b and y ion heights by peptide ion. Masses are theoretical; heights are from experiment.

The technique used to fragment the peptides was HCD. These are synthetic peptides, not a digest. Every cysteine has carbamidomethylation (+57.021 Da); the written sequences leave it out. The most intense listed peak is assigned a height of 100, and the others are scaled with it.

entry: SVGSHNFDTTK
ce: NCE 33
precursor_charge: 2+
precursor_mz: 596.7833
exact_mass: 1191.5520
mz: [147.113, 187.108, 244.129, 248.160, 349.208, 431.706, 464.235, 468.220, 473.207, 475.222, 503.733, 553.267, 582.263, 611.304, 725.346, 729.331, 844.358, 862.405, 945.406, 949.437, 1006.459, 1046.454]
intensity: [49, 38, 13, 23, 32, 37, 12, 10, 3, 18, 73, 21, 13, 22, 47, 7, 31, 32, 11, 11, 100, 5]
annotation: ["y1", "b2", "b3", "y2", "y3", "y7^2+", "y4", "b5", "b9^2+", "y8^2+", "y9^2+", "y10^2+", "b6", "y5", "y6", "b7", "b8", "y7", "b9", "y8", "y9", "b10"]

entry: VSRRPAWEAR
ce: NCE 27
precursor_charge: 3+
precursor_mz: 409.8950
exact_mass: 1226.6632
mz: [175.119, 187.108, 246.156, 250.159, 281.143, 334.204, 343.209, 365.188, 375.199, 427.243, 443.238, 491.764, 499.310, 527.283, 561.278, 564.805, 632.315, 729.368]
intensity: [19, 4, 65, 32, 2, 4, 2, 9, 16, 10, 7, 100, 4, 22, 23, 2, 6, 20]
annotation: ["y1", "b2", "y2", "b4^2+", "y4^2+", "b6^2+", "b3", "y6^2+", "y3", "b7^2+", "y7^2+", "b8^2+", "b4", "b9^2+", "y4", "y9^2+", "y5", "y6"]

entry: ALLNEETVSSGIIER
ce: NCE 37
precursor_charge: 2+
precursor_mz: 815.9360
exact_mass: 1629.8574
mz: [175.119, 185.128, 298.213, 304.162, 412.255, 417.246, 541.298, 587.351, 674.383, 761.415, 860.484, 961.531, 1090.574, 1219.616, 1333.659, 1446.743]
intensity: [56, 64, 8, 14, 4, 17, 6, 18, 33, 100, 57, 93, 74, 47, 51, 12]
annotation: ["y1", "b2", "b3", "y2", "b4", "y3", "b5", "y5", "y6", "y7", "y8", "y9", "y10", "y11", "y12", "y13"]

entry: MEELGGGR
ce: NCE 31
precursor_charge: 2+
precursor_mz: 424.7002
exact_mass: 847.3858
mz: [175.119, 230.137, 232.140, 261.090, 289.162, 346.183, 390.133, 459.267, 588.310, 717.353]
intensity: [9, 3, 2, 45, 8, 67, 17, 60, 100, 53]
annotation: ["y1", "y5^2+", "y2", "b2", "y3", "y4", "b3", "y5", "y6", "y7"]

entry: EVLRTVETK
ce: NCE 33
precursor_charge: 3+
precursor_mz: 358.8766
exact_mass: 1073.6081
mz: [147.113, 229.118, 248.160, 367.214, 377.203, 423.756, 473.290, 476.271, 577.319, 599.351, 698.420]
intensity: [85, 6, 100, 42, 21, 44, 6, 8, 11, 61, 11]
annotation: ["y1", "b2", "y2", "y6^2+", "y3", "y7^2+", "y8^2+", "y4", "y5", "b5", "b6"]

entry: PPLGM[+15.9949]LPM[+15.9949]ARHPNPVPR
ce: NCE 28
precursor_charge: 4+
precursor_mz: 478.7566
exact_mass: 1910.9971
mz: [175.119, 195.113, 234.650, 272.172, 291.672, 308.197, 340.198, 365.218, 371.240, 411.879, 429.896, 468.293, 482.244, 486.778, 512.254, 522.297, 535.610, 548.786, 573.305, 582.336, 595.814, 605.655, 617.315, 625.338, 644.341, 679.389, 700.883, 722.863, 802.911, 859.453]
intensity: [3, 2, 11, 14, 1, 1, 58, 3, 2, 2, 10, 100, 26, 1, 11, 5, 7, 16, 9, 10, 7, 39, 60, 8, 20, 2, 2, 8, 7, 2]
annotation: ["y1", "b2", "y4^2+", "y2", "y5^2+", "b3", "y6^2+", "b4", "y3", "b11^3+", "y11^3+", "y4", "b13^3+", "y8^2+", "b5", "y9^2+", "y14^3+", "b10^2+", "y15^3+", "y5", "y10^2+", "y16^3+", "b11^2+", "b6", "y11^2+", "y6", "y12^2+", "b13^2+", "y14^2+", "y15^2+"]

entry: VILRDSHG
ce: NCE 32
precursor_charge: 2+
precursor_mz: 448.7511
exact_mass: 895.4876
mz: [213.098, 213.160, 300.130, 399.217, 411.235, 571.258, 597.372, 684.342, 797.426]
intensity: [13, 26, 30, 38, 12, 19, 35, 100, 47]
annotation: ["y2", "b2", "y3", "y7^2+", "b7^2+", "y5", "b5", "y6", "y7"]

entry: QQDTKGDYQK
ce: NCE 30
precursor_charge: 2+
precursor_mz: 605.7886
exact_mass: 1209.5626
mz: [147.113, 257.124, 275.171, 420.217, 438.235, 610.283, 839.426, 936.406, 954.453]
intensity: [100, 18, 22, 32, 62, 81, 44, 33, 91]
annotation: ["y1", "b2", "y2", "y7^2+", "y3", "y5", "y7", "b8", "y8"]

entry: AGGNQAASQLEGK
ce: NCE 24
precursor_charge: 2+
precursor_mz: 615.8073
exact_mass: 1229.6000
mz: [129.066, 147.113, 204.134, 300.130, 333.177, 428.189, 446.261, 466.246, 499.226, 523.267, 551.778, 570.263, 574.320, 580.289, 657.295, 661.352, 732.389, 785.354, 803.426, 898.438, 931.484, 1027.480]
intensity: [5, 5, 50, 29, 29, 31, 21, 5, 24, 12, 12, 17, 14, 12, 5, 67, 100, 5, 100, 10, 24, 17]
annotation: ["b2", "y1", "y2", "b4", "y3", "b5", "y4", "y9^2+", "b6", "y10^2+", "y11^2+", "b7", "y5", "y12^2+", "b8", "y6", "y7", "b9", "y8", "b10", "y9", "b11"]

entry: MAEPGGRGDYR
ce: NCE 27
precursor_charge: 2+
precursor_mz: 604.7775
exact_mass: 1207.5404
mz: [175.119, 203.085, 332.127, 338.182, 439.217, 503.739, 871.373]
intensity: [3, 3, 2, 100, 21, 1, 79]
annotation: ["y1", "b2", "b3", "y2", "y8^2+", "y9^2+", "b9"]

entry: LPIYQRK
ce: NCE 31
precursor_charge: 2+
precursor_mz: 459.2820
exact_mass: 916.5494
mz: [211.144, 297.672, 303.214, 324.228, 354.214, 402.740, 431.272, 594.336, 707.420, 804.473]
intensity: [19, 1, 1, 1, 5, 100, 7, 49, 33, 20]
annotation: ["b2", "y4^2+", "y2", "b3", "y5^2+", "y6^2+", "y3", "y4", "y5", "y6"]

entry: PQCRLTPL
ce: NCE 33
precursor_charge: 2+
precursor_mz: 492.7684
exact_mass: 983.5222
mz: [132.102, 226.119, 229.155, 271.629, 328.171, 330.202, 378.695, 386.149, 427.221, 542.250, 599.388, 655.334, 756.382, 759.418, 887.477]
intensity: [6, 15, 100, 6, 6, 6, 17, 2, 6, 10, 3, 9, 58, 48, 48]
annotation: ["y1", "b2", "y2", "b4^2+", "b5^2+", "y3", "b6^2+", "b3", "b7^2+", "b4", "y5", "b5", "b6", "y6", "y7"]

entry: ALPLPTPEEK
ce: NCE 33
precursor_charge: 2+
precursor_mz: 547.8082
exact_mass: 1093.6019
mz: [147.113, 185.128, 276.155, 282.181, 350.679, 407.221, 455.748, 502.251, 603.298, 700.351, 813.435, 910.488]
intensity: [1, 10, 5, 8, 21, 2, 16, 31, 4, 100, 6, 19]
annotation: ["y1", "b2", "y2", "b3", "y6^2+", "y7^2+", "y8^2+", "y4", "y5", "y6", "y7", "y8"]

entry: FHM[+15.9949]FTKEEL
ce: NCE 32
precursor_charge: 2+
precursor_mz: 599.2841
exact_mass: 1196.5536
mz: [132.102, 261.145, 285.135, 432.170, 469.215, 518.282, 525.750, 533.737, 579.238, 619.330, 680.286, 766.398, 913.434]
intensity: [11, 5, 100, 18, 15, 12, 32, 11, 8, 9, 10, 14, 26]
annotation: ["y1", "y2", "b2", "b3", "b7^2+", "y4", "y8^2+", "b8^2+", "b4", "y5", "b5", "y6", "y7"]